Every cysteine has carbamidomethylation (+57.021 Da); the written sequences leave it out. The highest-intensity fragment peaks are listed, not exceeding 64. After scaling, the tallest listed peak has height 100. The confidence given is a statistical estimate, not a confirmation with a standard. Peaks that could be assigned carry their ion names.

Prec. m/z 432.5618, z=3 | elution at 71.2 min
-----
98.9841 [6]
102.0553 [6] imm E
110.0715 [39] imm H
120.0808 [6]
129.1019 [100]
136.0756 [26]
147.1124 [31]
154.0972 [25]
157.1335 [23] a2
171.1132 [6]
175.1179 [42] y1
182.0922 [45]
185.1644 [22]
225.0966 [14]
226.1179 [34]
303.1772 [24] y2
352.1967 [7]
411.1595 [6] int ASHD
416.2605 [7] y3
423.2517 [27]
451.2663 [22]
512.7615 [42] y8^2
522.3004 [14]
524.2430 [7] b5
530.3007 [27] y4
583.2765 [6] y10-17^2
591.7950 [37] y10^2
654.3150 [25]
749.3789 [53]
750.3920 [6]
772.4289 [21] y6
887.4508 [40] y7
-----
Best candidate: IASHDLENLQR (prob. 99%)
Precursor mass error: +0.5 ppm | Matched intensity: 41% | Cleavages seen: 8 of 10 | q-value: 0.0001 | Organism: Pseudomonas putida

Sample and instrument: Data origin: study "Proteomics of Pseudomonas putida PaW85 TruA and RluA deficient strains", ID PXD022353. The sample was taken from Pseudomonas putida KT2440. Sample details: strain: PaW85 (KT2440 isogenic); material: whole cells; genotype: wild type; medium: M9 glucose + casamino acids; time: mid-log phase. The peptides result from digestion with trypsin. Analysis was carried out on LTQ Orbitrap XL.